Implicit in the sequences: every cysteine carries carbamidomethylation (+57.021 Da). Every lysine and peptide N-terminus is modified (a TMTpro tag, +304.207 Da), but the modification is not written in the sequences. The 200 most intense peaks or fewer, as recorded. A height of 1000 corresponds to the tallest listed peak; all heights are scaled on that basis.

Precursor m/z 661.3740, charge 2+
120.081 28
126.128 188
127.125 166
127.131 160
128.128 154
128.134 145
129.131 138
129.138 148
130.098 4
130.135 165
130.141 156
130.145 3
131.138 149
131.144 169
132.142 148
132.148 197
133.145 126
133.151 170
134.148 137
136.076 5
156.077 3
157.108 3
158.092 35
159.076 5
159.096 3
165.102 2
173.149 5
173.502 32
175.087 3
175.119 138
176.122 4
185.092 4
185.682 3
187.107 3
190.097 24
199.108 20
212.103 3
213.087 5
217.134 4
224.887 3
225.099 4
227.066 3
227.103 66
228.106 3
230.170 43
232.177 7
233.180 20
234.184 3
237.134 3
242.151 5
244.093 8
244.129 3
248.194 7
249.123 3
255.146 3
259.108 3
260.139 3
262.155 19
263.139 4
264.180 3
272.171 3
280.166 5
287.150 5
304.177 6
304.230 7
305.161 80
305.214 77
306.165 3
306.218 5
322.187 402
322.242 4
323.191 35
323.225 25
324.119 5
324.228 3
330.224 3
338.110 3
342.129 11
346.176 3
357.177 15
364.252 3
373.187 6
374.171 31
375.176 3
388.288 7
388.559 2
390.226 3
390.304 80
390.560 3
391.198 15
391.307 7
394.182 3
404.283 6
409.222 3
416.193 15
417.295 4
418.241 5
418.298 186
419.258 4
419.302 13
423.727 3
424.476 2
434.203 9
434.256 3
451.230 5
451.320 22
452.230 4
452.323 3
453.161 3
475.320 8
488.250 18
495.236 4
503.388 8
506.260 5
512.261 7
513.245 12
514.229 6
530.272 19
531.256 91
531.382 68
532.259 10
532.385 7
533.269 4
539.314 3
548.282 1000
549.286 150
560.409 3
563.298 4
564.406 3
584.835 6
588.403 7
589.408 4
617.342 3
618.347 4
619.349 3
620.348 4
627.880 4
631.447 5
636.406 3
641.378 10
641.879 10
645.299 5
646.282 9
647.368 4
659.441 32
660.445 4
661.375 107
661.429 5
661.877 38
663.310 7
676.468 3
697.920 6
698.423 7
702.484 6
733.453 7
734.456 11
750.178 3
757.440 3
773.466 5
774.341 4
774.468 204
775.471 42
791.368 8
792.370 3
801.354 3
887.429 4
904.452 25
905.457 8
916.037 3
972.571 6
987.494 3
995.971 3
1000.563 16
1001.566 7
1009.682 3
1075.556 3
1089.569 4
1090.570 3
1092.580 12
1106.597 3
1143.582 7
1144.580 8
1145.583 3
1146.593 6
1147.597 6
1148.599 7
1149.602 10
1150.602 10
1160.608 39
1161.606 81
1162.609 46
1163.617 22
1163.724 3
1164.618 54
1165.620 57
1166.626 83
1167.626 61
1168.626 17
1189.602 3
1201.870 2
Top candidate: IIQDPEFR (near certain)
Formula: C54[13C]7H97N13[15N]2O17
Mass error: -2.1 ppm
Intensity explained: 83%
Cleavages seen: 7 of 7
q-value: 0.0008
Protein match: Glycogen debranching enzyme (Agl, A6HVA9)
Position in protein: 335-342
Observed mass: 1320.733 Da
Residues the ladder does not order: none
Assigned peaks:
ion	m/z
immonium F	120.081
reporter ion	126.128
reporter ion	127.125
reporter ion	127.131
reporter ion	128.128
reporter ion	128.134
reporter ion	129.131
reporter ion	129.138
reporter ion	130.135
reporter ion	130.141
reporter ion	130.145
reporter ion	131.138
reporter ion	131.144
reporter ion	132.142
reporter ion	132.148
reporter ion	133.145
reporter ion	133.151
reporter ion	134.148
y1-H2O	157.108
y1-NH3	158.092
y1-NH3 M+1	159.096
y1	175.119
y1 M+1	176.122
int DP-CO	185.092
int PE-CO	199.108
int DP	213.087
int PE	227.103
int PE M+1	228.106
int IQ	242.151
int QD	244.093
y2-H2O	304.177
y2-NH3	305.161
tag ion	305.214
y2-NH3 M+1	306.165
tag ion M+1	306.218
y2	322.187
y2 M+1	323.191
int DPE-H2O	324.119
int DPE	342.129
int IQD	357.177
int PEF	374.171
int PEF M+1	375.176
a1	390.304
a1 M+1	391.307
b1	418.298
b1 M+1	419.302
y3-NH3	434.203
y3	451.230
a2	503.388
y4-H2O	530.272
y4-NH3	531.256
b2	531.382
y4-NH3 M+1	532.259
b2 M+1	532.385
y4	548.282
y4 M+1	549.286
a3	631.447
y5-H2O	645.299
y5-NH3	646.282
b3	659.441
b3 M+1	660.445
precursor^2	661.375
precursor^2 M+1	661.877
y5	663.310
b4-NH3	757.440
y6-NH3	774.341
b4	774.468
b4 M+1	775.471
y6	791.368
y6 M+1	792.370
y7-NH3	887.429
y7	904.452
y7 M+1	905.457
a6	972.571
b6	1000.563
b6 M+1	1001.566

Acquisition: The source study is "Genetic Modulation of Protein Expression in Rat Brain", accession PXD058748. The biological source of the sample is Rattus norvegicus. Sample details: material: whole brain. The protein sample was treated with trypsin for digestion. The mass spectrometer used was Orbitrap Fusion, with HCD as the fragmentation method.